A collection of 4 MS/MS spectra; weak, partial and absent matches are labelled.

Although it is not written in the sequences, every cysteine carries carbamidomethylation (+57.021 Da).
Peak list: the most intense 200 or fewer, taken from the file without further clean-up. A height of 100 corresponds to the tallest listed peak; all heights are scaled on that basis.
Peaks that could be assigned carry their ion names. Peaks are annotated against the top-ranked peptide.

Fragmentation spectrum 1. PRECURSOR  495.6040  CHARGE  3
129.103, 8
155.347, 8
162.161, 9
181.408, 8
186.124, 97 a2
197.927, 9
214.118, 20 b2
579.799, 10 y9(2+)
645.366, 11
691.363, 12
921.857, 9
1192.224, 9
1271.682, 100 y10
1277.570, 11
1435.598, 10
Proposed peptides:
1. NVLVVEFSHRER, 60%

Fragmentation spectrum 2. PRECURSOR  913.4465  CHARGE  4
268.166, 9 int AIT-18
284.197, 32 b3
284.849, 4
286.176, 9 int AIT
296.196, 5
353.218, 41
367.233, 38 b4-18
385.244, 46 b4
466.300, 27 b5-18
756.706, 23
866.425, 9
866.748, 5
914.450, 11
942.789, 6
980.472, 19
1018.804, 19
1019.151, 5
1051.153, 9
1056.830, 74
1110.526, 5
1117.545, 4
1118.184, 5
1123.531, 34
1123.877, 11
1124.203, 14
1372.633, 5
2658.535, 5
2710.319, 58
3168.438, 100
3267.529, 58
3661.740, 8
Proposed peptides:
1. VAITVNDNDLNTNPQGTDRTTSGQEYIRVTSDR, 60%

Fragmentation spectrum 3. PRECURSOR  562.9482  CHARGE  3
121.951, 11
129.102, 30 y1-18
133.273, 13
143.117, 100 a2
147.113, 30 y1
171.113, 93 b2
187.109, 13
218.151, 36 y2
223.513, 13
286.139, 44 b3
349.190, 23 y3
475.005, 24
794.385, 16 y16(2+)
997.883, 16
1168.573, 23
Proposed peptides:
1. VADVGCGHGASTILMAK, 90%
PTMs: only the fixed ones
Molecular formula: C70H119N21O23S2
Residues whose order the peaks leave open: V4-L14

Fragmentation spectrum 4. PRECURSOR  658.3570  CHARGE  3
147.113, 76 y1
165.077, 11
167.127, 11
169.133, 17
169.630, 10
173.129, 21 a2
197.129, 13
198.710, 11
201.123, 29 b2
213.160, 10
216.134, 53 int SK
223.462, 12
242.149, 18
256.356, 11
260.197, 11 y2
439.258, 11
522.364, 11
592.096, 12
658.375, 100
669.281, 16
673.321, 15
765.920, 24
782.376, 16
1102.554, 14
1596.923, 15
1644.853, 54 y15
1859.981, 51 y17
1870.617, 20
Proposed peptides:
1. ISKDGIGDRVEDVTDLLK, 90%
PTMs: none
Molecular formula: C84H145N23O31
Residues whose order the peaks leave open: D4-L16

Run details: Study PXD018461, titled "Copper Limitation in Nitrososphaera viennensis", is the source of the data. Taxon: Nitrososphaera viennensis EN76. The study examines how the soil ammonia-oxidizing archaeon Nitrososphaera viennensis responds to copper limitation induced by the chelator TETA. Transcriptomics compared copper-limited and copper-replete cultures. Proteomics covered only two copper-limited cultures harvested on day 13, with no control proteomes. The proteins underwent trypsin digestion. Instrument for these spectra: Q Exactive Plus. Fragment peaks have been charge-reduced to 1+ wherever their charge could be determined.